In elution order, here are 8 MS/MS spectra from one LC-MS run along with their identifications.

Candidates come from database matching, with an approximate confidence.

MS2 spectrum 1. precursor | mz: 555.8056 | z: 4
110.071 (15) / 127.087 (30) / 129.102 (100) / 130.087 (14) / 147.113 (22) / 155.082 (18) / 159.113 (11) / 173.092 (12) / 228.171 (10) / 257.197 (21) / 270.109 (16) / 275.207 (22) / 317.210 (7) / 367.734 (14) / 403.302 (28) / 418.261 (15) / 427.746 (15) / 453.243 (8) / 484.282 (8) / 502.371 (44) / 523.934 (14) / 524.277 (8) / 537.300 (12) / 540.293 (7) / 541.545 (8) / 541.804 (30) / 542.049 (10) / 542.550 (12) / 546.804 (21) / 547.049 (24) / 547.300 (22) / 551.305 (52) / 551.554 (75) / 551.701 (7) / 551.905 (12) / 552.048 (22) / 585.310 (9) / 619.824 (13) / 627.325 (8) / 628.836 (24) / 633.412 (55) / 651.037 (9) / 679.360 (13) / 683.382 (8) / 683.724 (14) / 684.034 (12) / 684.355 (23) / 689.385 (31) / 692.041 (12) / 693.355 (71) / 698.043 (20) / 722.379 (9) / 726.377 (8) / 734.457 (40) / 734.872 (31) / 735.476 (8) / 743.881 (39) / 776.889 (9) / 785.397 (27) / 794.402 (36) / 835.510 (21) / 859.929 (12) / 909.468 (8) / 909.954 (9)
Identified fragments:
* 147.113 = y1 +K
* 275.207 = y2 +K
* 403.302 = y3 +K
* 502.371 = y4 +V
* 633.412 = y5 +M
* 317.210 = y5(2+)
* 734.457 = y6 +T
* 367.734 = y6(2+)
* 835.510 = y7 +T
* 418.261 = y7(2+)
* 627.325 = y11(2+)
* 651.037 = y17(3+)
* 689.385 = y18(3+) +D
* 155.082 = b2 +GP
* 270.109 = b3 +D
* 427.746 = b8(2+)
* 484.282 = b9(2+) +L
* 541.804 = b10(2+) +D
* 585.310 = b11(2+) +S
* 628.836 = b12(2+) +S
* 693.355 = b13(2+) +E
* 743.881 = b14(2+) +T
* 794.402 = b15(2+) +T
* 859.929 = b16(2+) +M
* 909.468 = b17(2+) +V
* 692.041 = b19(3+) +KK
* 129.102 = y1-H2O
* 130.087 = y1-NH3
* 257.197 = y2-H2O
* 619.824 = b12-H2O(2+)
* 684.355 = b13-H2O(2+)
* 734.872 = b14-H2O(2+)
* 785.397 = b15-H2O(2+)
* 127.087 = a2
* 551.305 = p-H2O(4+)
* 551.554 = p-NH3(4+)
* 228.171 = int. VK
Top hit: GPDTKRAKLDSSETTMVKKK, near certain, 99%
Bonds covered: 14 of 19
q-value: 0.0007
Species: Homo sapiens

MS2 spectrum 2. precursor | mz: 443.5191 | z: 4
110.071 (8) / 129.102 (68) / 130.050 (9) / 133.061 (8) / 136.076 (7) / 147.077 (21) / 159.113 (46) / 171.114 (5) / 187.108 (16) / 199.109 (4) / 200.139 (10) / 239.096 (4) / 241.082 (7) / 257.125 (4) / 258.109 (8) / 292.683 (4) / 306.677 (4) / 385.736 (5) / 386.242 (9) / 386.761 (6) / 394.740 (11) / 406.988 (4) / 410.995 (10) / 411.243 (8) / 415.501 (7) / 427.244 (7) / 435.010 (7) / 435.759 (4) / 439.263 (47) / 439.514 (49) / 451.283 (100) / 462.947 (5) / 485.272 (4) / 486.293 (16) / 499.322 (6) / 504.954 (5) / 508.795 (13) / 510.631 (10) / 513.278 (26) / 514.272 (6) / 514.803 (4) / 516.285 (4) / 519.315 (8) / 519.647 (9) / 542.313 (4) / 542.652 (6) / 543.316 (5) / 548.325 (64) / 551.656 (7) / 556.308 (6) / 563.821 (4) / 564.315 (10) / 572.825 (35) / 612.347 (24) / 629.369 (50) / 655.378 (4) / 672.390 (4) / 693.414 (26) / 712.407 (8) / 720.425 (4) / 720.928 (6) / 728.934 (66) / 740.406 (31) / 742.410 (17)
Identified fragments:
* 386.761 = y6(2+)
* 451.283 = y7(2+) +E
* 508.795 = y8(2+) +D
* 572.825 = y9(2+) +Q
* 629.369 = y10(2+) +L
* 693.414 = y11(2+) +K
* 728.934 = y12(2+) +A
* 486.293 = y12(3+)
* 519.315 = y13(3+) +V
* 548.325 = y14(3+) +S
* 386.242 = b4
* 435.759 = b8(2+)
* 200.139 = y3-NH3(2+)
* 563.821 = y9-H2O(2+)
* 564.315 = y9-NH3(2+)
* 720.425 = y12-NH3(2+)
* 199.109 = b2-NH3
* 427.244 = b8-NH3(2+)
* 439.263 = p-NH3(4+)
* 159.113 = int. SV-CO
* 171.114 = int. VA
* 187.108 = int. SV
* 485.272 = int. KLQD
* 439.514 = p-NH3(4+) 13C
* 519.647 = y13(3+) 13C
* 720.928 = y12-NH3(2+) 13C
Top hit: KSVAKLQDERTVRKI, near certain, 99%
Bonds covered: 9 of 14
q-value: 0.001

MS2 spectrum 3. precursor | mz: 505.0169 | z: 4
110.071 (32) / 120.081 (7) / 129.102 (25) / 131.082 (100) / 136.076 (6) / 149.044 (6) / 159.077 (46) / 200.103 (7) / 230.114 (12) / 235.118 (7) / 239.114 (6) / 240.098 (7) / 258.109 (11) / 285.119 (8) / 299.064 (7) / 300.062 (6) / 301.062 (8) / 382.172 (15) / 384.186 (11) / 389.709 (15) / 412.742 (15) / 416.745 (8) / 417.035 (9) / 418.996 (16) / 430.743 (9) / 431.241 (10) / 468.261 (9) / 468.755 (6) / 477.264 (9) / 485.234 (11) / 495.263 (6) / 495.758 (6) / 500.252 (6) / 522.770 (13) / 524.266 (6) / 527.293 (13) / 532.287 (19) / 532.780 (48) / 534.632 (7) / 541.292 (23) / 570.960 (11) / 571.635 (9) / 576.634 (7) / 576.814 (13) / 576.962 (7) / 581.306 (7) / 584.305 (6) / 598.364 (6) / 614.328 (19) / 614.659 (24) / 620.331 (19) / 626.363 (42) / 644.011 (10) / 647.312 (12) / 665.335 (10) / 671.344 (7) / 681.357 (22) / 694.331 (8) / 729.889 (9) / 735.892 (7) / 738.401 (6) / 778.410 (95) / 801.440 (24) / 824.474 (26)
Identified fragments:
* 384.186 = y3 +HDL
* 485.234 = y4 +T
* 584.305 = y5 +V
* 681.357 = y6 +P
* 778.410 = y7 +P
* 389.709 = y7(2+)
* 801.440 = y14(2+)
* 534.632 = y14(3+)
* 644.011 = y17(3+) +AQE
* 159.077 = b2 +SA
* 620.331 = b11(2+)
* 131.082 = a2
* 532.287 = int. PPVTH
* 647.312 = int. PPVTHD
* 110.071 = immonium H
Top hit: SAQEPARKKQDPPVTHDL, very likely, 90%
Bonds covered: 8 of 17
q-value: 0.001
Species: Homo sapiens

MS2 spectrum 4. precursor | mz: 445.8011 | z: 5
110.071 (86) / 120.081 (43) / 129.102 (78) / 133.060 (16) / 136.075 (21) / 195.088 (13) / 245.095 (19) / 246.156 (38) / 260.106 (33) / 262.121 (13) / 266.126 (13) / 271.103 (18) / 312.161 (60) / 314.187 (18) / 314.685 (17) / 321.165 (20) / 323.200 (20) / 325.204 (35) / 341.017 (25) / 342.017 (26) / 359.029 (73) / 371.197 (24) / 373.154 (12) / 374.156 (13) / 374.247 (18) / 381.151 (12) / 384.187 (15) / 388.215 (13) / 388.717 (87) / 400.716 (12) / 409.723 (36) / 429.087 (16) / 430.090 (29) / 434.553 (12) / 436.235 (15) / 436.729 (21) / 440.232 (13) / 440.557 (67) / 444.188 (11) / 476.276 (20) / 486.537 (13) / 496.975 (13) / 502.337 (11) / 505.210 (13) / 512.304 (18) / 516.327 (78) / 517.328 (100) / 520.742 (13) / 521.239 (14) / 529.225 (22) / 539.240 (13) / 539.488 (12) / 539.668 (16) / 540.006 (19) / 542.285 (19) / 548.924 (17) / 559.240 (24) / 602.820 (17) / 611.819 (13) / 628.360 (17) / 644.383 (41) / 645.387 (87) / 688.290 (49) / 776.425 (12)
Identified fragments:
* 271.103 = y2 +HD
* 384.187 = y3 +L
* 321.165 = y5(2+) +EK
* 520.742 = y8(2+) +HFD
* 548.924 = y14(3+)
* 266.126 = b3 +AGH
* 381.151 = b4 +D
* 312.161 = y5-H2O(2+)
* 110.071 = immonium H
* 120.081 = immonium F
* 521.239 = y8(2+) 13C
Top hit: AGHDAEGSHSHVHFDEKLHD, very likely, 90%
Bonds covered: 7 of 19
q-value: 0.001
Species: Homo sapiens

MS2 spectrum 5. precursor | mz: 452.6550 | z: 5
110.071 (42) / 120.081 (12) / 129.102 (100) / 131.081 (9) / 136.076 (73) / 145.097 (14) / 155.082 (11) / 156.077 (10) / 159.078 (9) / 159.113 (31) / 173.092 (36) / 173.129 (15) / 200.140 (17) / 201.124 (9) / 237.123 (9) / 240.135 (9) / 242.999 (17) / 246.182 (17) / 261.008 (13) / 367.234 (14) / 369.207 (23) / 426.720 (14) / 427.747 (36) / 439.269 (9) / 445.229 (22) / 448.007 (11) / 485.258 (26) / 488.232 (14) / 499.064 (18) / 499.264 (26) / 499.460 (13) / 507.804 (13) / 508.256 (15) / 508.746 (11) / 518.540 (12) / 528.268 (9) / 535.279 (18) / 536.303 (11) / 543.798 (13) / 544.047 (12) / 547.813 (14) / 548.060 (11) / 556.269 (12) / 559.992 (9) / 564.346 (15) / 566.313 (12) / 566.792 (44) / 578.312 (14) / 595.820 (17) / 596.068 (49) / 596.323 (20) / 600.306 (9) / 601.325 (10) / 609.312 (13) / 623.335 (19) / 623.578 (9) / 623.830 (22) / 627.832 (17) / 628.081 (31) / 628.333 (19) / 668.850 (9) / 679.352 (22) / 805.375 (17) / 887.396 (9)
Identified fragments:
* 246.182 = y2 +KV
* 427.747 = y7(2+)
* 485.258 = y8(2+) +D
* 566.792 = y9(2+) +Y
* 623.335 = y10(2+) +L
* 173.092 = b2 +AT
* 507.804 = b9(2+)
* 564.346 = b10(2+) +L
* 155.082 = b2-H2O
* 145.097 = a2
* 110.071 = immonium H
* 136.076 = immonium Y
Top hit: ATEKKQKSILYDERSVHKV, very likely, 90%
Bonds covered: 6 of 18
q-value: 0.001
Species: Homo sapiens

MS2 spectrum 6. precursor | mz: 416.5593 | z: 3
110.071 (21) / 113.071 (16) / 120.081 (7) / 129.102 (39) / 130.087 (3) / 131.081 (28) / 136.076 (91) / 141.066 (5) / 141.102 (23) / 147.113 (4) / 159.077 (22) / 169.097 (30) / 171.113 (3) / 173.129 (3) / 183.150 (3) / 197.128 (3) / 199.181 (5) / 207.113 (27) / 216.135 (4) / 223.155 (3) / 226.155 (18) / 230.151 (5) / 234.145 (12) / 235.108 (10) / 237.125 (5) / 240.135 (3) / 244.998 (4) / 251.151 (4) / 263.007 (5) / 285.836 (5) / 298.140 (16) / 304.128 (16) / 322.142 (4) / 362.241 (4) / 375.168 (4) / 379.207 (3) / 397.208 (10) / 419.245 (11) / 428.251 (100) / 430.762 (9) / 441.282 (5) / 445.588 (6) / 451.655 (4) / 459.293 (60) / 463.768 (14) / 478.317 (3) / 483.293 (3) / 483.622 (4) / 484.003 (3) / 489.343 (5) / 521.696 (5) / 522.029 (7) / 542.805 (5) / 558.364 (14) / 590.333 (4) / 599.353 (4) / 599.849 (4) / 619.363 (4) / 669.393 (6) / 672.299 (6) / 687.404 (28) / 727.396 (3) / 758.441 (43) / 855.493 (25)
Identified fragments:
* 147.113 = y1 +K
* 234.145 = y2 +S
* 362.241 = y3 +K
* 459.293 = y4 +P
* 230.151 = y4(2+)
* 558.364 = y5 +V
* 687.404 = y6 +E
* 758.441 = y7 +A
* 855.493 = y8 +P
* 428.251 = y8(2+)
* 463.768 = y9(2+) +A
* 159.077 = b2 +GT
* 322.142 = b3 +Y
* 129.102 = y1-H2O
* 130.087 = y1-NH3
* 216.135 = y2-H2O
* 441.282 = y4-H2O
* 669.393 = y6-H2O
* 419.245 = y8-H2O(2+)
* 141.066 = b2-H2O
* 304.128 = b3-H2O
* 375.168 = b4-H2O
* 672.299 = b7-H2O
* 131.081 = a2
* 141.102 = int. AP-CO
* 169.097 = int. AP
* 197.128 = int. VP
* 207.113 = int. YA-CO
* 226.155 = int. PK
* 235.108 = int. YA
* 240.135 = int. APA
* 298.140 = int. PAE
* 397.208 = int. PAEV
* 136.076 = immonium Y
Top hit: GTYAPAEVPKSK, near certain, 99%
Bonds covered: 10 of 11
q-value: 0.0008

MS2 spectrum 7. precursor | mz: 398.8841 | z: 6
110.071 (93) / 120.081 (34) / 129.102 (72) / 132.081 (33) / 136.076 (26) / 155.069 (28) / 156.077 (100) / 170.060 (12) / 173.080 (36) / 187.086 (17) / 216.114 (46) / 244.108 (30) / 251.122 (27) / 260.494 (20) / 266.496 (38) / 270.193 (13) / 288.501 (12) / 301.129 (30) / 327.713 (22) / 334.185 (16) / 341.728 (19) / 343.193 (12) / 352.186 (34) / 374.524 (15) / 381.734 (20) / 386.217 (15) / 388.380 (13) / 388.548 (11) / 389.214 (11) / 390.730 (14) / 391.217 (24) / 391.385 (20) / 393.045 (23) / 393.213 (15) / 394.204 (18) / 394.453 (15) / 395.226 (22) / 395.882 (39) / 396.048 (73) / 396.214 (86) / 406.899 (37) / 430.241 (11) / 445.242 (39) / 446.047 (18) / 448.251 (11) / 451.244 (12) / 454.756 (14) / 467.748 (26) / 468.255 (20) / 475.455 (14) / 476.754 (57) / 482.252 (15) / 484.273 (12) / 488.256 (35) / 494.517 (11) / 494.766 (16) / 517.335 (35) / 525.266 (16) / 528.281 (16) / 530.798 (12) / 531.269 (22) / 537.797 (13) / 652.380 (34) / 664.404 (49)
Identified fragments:
* 156.077 = y1 +H
* 406.899 = y10(3+)
* 445.242 = y11(3+) +D
* 488.256 = y12(3+) +E
* 531.269 = y13(3+) +E
* 270.193 = b2 +RI
* 341.728 = b5(2+) +RQK
* 266.496 = b6(3+) +D
* 528.281 = b8(2+) +EE
* 390.730 = b6-NH3(2+)
* 454.756 = b7-H2O(2+)
* 395.882 = p-H2O(6+)
* 396.048 = p-NH3(6+)
* 110.071 = immonium H
* 120.081 = immonium F
* 396.214 = p-NH3(6+) 13C
Top hit: RIRQKDEEDKARFRGIFSH, very likely, 90%
Bonds covered: 7 of 18
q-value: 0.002
Species: Homo sapiens

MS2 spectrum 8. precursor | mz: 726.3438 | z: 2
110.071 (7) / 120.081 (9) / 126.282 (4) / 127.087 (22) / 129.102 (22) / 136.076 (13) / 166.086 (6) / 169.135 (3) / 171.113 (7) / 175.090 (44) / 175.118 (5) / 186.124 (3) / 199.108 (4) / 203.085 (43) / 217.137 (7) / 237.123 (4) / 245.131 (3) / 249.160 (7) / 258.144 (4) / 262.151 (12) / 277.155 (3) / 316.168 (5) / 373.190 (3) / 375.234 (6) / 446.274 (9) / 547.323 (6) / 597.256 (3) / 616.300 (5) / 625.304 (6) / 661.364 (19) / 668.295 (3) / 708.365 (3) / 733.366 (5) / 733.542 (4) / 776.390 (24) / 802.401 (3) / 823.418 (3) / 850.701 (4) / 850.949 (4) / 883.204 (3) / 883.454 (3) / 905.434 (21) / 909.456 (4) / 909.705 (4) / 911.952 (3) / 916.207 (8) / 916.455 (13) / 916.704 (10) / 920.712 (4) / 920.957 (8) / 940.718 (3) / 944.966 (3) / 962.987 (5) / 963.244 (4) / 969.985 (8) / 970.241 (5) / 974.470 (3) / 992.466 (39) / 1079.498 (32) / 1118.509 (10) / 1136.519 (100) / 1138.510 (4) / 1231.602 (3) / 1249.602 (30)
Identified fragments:
* 175.118 = y1 +R
* 262.151 = y2 +S
* 375.234 = y3 +L
* 446.274 = y4 +A
* 547.323 = y5 +T
* 661.364 = y6 +N
* 776.390 = y7 +D
* 905.434 = y8 +E
* 992.466 = y9 +S
* 1079.498 = y10 +S
* 1136.519 = y11 +G
* 1249.602 = y12 +L
* 625.304 = y12(2+)
* 203.085 = b2 +AM
* 316.168 = b3 +L
* 373.190 = b4 +G
* 1118.509 = y11-H2O
* 1231.602 = y12-H2O
* 616.300 = y12-H2O(2+)
* 175.090 = a2
* 171.113 = int. LG
* 217.137 = int. ML-CO
* 245.131 = int. ML
* 258.144 = int. LGS
Top hit: AMLGSSEDNTALSR, near certain, 99%
Bonds covered: 12 of 13
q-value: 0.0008
Species: Homo sapiens

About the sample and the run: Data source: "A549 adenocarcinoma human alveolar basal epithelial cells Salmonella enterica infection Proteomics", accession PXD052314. The study covers Escherichia coli and Homo sapiens. Undigested sample; no protease applied. For these measurements the instrument was Orbitrap Exploris 480 and fragmentation was done by HCD.